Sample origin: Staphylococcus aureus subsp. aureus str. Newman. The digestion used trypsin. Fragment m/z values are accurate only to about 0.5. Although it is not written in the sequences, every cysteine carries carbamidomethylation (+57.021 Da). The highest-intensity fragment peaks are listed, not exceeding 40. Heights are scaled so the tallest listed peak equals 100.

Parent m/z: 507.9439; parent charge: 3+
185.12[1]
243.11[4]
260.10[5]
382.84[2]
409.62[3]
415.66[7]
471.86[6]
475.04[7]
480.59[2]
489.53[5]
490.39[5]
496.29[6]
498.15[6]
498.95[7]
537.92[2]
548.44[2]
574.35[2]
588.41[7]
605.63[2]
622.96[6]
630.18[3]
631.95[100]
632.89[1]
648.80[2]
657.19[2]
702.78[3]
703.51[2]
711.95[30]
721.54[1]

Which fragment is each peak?
y(9) 2+ 537.92
y(10) 2+ +T 588.41
y(11) 2+ +S 631.95
y(12) 2+ +C 711.95
b(2) +VC 260.10

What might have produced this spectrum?
1) VCSTNEGLLNIK(+8)R(+10) (prob. 0.99)

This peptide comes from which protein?
Uncharacterized protein (NWMN_0420, A0A0H3K719), residues 55 to 67.

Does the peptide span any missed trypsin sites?
It has none.

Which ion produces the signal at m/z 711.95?
Ion y(12) 2+ is the peak at m/z 711.95: the last 12 residues (CSTNEGLLNIKR), charge 2+.